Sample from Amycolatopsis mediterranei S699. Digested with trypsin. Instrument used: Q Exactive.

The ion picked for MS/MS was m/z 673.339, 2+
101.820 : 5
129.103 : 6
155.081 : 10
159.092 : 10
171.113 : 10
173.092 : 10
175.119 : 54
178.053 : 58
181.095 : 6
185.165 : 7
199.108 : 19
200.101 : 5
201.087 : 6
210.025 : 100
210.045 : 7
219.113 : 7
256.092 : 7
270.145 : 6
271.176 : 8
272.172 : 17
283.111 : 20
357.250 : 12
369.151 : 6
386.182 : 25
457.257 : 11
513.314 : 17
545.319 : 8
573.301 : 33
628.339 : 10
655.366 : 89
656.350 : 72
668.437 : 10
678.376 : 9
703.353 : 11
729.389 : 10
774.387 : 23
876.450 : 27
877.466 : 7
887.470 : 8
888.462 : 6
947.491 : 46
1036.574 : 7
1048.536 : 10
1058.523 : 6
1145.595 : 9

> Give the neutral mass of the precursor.
Computed: 1344.663 Da. Method: (m/z − 1.00728) × 2.

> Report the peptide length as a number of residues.
Peptide length = 13 residues.

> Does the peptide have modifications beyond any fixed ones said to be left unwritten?
No, there is none to report.

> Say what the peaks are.
175.119 y1; 272.172 y2; 513.314 y5; 628.339 y6; 729.389 y7; 876.450 y8; 947.491 y9; 1048.536 y10; 1145.595 y11; 573.301 y11(2+); 201.087 b2; 173.092 a2; 270.145 a3

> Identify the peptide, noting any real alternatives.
{"AEPTAFTDAGLPR": "confident"}

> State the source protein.
histidine kinase (RAM_12665, A0A9R0U7W1), residues 844 to 856.

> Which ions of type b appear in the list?
b2.

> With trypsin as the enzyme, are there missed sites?
Missed sites: 0.